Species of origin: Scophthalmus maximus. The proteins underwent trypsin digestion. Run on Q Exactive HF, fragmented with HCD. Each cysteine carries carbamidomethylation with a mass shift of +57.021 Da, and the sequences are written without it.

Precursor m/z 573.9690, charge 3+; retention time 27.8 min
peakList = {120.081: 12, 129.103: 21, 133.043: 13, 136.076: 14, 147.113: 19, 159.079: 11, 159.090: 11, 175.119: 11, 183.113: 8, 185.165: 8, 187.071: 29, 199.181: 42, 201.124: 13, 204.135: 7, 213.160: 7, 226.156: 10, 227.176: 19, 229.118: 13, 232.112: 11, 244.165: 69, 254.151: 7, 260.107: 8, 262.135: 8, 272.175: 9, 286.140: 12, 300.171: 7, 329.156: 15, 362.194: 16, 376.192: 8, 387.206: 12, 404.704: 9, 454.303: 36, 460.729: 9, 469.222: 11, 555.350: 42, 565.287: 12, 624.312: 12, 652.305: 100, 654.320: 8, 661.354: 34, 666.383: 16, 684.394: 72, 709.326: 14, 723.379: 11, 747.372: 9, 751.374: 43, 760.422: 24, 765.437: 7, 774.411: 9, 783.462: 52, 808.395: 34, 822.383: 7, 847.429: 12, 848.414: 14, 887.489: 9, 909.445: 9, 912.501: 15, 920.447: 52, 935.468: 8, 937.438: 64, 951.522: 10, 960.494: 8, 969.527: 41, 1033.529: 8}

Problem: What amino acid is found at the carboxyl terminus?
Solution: Lysine, written K.

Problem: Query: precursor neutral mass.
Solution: 1718.885 Da, where the mass equals 3 times (m/z − 1.00728).

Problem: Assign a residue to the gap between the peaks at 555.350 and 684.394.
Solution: The spacing of 129.044 matches glutamate (E), whose residue mass is 129.043.

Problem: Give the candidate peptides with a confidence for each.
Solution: GDRPPEVGEVETPLPK 99%

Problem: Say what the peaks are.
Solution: y1 = 147.11; y2 = 244.17; y4 = 454.30; y5 = 555.35; y6 = 684.39; y7 = 783.46; y8 = 912.50; y9 = 969.53; b3 = 329.16; b5^2 = 262.14; b6 = 652.31; b7 = 751.37; b7^2 = 376.19; b8 = 808.40; b8^2 = 404.70; b9 = 937.44; b9^2 = 469.22; y1-H2O = 129.10; y2-H2O = 226.16; y6-H2O = 666.38; y9-H2O = 951.52; a6 = 624.31; a7 = 723.38; a9 = 909.45; int(GE) = 187.07; int(EV-CO) = 201.12; int(EV) = 229.12; int(EVG) = 286.14